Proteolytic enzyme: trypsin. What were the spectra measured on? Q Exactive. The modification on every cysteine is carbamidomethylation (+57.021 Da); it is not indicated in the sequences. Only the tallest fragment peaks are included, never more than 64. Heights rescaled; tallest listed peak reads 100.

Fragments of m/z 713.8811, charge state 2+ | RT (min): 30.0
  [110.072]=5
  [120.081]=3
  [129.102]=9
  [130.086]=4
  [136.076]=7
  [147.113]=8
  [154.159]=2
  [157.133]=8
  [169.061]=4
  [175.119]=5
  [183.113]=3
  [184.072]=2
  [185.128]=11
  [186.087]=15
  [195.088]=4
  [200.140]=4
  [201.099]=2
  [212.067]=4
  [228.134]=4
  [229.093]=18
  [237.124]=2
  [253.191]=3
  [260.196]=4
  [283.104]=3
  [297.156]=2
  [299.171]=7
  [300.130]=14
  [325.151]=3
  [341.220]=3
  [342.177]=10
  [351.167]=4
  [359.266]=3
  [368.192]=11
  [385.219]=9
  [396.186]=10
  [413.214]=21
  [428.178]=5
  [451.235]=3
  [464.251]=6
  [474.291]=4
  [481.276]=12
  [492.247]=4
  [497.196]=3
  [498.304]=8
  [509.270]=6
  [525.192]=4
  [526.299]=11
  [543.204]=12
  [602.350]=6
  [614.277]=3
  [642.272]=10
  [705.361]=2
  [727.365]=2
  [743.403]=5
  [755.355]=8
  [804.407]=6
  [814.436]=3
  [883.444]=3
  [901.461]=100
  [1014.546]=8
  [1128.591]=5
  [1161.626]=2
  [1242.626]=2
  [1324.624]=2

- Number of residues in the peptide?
  13 amino acid residues.

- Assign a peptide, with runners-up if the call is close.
  * IANNLPSDQDVIK (99%)

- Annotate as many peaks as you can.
  901.46 (y8) | 413.21 (b4) | 229.09 (internal-NN) | 186.09 (internal-AN) | 300.13 (internal-ANN) | 543.20 (internal-PSDQD) | 526.30 (b5) | 185.13 (b2) | 342.18 (internal-NNL) | 396.19 (b4-17) | 642.27 (internal-PSDQDV) | 385.22 (a4) | 129.10 (y1-18) | 157.13 (a2) | 147.11 (y1) | 1014.55 (y9) | 498.30 (a5) | 299.17 (b3) | 602.35 (y5) | 804.41 (y7) | 509.27 (b5-17) | 1128.59 (y10) | 428.18 (internal-PSDQ) | 130.09 (y1-17) | 228.13 (internal-NL) | 474.29 (y4) | 200.14 (internal-NL-28) | 260.20 (y2) | 451.24 (y8^2+) | 359.27 (y3) | 883.44 (y8-18) | 705.36 (prec-17^2+) | 201.10 (internal-NN-28) | 1242.63 (y11)

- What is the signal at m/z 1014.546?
  The annotation at m/z 1014.546 is y9, which stands for the last 9 residues (LPSDQDVIK), charge 1+.

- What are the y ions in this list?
  y1, y2, y3, y4, y5, y7, y8, y9, y10 and y11.